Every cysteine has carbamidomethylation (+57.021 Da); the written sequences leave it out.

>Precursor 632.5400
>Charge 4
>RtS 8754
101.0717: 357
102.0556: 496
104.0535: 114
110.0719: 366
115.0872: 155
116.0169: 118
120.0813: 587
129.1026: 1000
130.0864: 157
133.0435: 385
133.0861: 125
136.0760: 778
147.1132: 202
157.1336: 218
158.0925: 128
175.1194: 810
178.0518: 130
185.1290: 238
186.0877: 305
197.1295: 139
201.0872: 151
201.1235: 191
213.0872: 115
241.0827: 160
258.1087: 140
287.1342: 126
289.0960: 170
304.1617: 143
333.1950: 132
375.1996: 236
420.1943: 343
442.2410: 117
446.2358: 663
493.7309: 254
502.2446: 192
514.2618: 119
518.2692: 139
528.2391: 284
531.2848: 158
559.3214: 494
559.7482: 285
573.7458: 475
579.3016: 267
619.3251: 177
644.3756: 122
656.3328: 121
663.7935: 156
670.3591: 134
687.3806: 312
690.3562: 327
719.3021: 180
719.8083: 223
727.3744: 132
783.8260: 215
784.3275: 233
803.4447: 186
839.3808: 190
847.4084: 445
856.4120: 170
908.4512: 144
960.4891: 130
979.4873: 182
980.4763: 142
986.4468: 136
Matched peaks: 175.1194 is y1 | 304.1617 is y2 | 375.1996 is y3 | 446.2358 is y4 | 559.3214 is y5 | 687.3806 is y6 | 847.4084 is y7 | 960.4891 is y8 | 442.2410 is b4 | 579.3016 is b5 | 839.3808 is b7 | 420.1943 is b7^2 | 986.4468 is b8 | 493.7309 is b8^2 | 573.7458 is b9^2 | 719.3021 is b11^2 | 783.8260 is b12^2 | 158.0925 is y1-17 | 287.1342 is y2-17 | 670.3591 is y6-17 | 157.1336 is internal-LA-28 | 185.1290 is internal-LA | 201.0872 is internal-AE | 258.1087 is internal-QE | 289.0960 is internal-CQ | 101.0717 is immonium Q | 102.0556 is immonium E | 104.0535 is immonium M | 110.0719 is immonium H | 120.0813 is immonium F | 133.0435 is immonium C(cam) | 136.0760 is immonium Y | 719.8083 is b11^2 M+1 | 784.3275 is b12^2 M+1
Sequence: DRVAHMEFCYQELCQLAAER at M+1
Probability correct: 90%
Elemental formula: C106H164N32O34S3
Calculated monoisotopic mass: 2525.1250 Da
Taxon: Homo sapiens
Measured neutral mass: 2526.131 Da (M+1 peak)

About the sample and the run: The sample comes from Homo sapiens. Conditions of this sample: material: peripheral blood mononuclear cells; treatment: untreated control; extract: nuclear proteins; method: Q Exactive LC-MS/MS. Cleavage enzyme: trypsin. The technique used to fragment the peptides was HCD.